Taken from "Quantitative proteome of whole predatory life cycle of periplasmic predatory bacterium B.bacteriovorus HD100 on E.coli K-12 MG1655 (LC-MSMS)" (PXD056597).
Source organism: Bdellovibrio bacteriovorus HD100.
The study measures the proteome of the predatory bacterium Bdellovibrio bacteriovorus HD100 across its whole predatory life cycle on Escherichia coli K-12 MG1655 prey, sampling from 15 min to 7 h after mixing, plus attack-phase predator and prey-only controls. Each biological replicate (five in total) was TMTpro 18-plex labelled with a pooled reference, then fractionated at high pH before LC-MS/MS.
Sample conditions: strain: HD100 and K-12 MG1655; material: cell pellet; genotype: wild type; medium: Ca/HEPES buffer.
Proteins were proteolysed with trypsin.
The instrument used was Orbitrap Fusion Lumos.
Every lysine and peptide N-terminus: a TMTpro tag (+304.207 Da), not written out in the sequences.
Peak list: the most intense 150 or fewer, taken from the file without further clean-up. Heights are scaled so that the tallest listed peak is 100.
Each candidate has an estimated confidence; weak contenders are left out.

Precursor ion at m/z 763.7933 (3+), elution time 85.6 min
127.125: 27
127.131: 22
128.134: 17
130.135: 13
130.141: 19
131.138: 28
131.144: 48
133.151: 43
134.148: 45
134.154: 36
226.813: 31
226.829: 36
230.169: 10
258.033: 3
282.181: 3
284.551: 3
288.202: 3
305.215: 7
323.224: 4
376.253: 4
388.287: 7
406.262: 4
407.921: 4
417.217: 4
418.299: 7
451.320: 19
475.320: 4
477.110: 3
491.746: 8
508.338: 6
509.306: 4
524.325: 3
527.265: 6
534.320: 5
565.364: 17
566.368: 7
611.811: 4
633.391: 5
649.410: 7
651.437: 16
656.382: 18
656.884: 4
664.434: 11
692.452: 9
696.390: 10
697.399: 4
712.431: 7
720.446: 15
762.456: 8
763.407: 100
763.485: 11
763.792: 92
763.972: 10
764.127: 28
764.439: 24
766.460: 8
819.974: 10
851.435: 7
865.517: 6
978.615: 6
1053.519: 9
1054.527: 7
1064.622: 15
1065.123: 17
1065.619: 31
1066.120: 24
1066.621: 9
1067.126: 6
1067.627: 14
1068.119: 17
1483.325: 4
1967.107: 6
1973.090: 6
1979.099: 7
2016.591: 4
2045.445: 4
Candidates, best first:
1. TQVMKDLVDSLK [99%]
Molecular formula: C83[13C]21H180N18[15N]6O29S
Backbone bonds with an ion: 7 of 11
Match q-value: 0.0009
From protein: Protease (Bd1077, Q6MNZ5)
Location: 392-403
Taxon: Bdellovibrio bacteriovorus
Neutral mass: 2288.358 Da
Order taken from the database: M4-D6, L7-V8, S10-L11
Peaks accounted for:
127.125: reporter ion
127.131: reporter ion
128.134: reporter ion
130.135: reporter ion
130.141: reporter ion
131.138: reporter ion
131.144: reporter ion
133.151: reporter ion
134.148: reporter ion
134.154: reporter ion
305.215: whole tag
406.262: b1
451.320: y1
534.320: b2
633.391: b3
651.437: y3
656.382: b6++
656.884: b6++ isotope
763.792: precursor+++
764.127: precursor+++ isotope
766.460: y4
819.974: b9++
978.615: y6